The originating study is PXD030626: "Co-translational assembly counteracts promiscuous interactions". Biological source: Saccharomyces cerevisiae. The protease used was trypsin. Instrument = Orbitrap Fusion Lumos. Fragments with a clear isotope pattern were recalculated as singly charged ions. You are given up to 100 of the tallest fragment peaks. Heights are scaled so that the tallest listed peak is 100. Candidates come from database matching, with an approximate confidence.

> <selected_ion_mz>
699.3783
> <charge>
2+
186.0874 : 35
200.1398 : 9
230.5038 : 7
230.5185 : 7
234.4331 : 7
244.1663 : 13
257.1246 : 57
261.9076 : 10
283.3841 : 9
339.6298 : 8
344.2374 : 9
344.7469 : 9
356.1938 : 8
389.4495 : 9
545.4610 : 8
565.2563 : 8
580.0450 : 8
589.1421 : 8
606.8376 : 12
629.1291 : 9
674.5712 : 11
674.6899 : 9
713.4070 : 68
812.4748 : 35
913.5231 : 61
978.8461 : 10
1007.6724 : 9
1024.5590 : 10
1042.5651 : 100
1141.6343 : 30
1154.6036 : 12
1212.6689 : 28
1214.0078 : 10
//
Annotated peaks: 244.1663 -> y(2) | 713.4070 -> y(7) | 812.4748 -> y(8) | 913.5231 -> y(9) | 1042.5651 -> y(10) | 1141.6343 -> y(11) | 1212.6689 -> y(12) | 606.8376 -> y(12) 2+ | 186.0874 -> b(2) | 257.1246 -> b(3) | 356.1938 -> b(4) | 1154.6036 -> b(12) | 1024.5590 -> y(10)-H2O
Best hit: GQAVETVGQAGRPK, probability 99%
Modifications: none; Formula: C58H100N20O20; Calculated mass: 1396.7423 Da; Mass error: -0.2 ppm; Matched intensity: 73%; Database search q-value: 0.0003; Precursor neutral mass: 1396.742 Da; Termini: one end was not made by the enzyme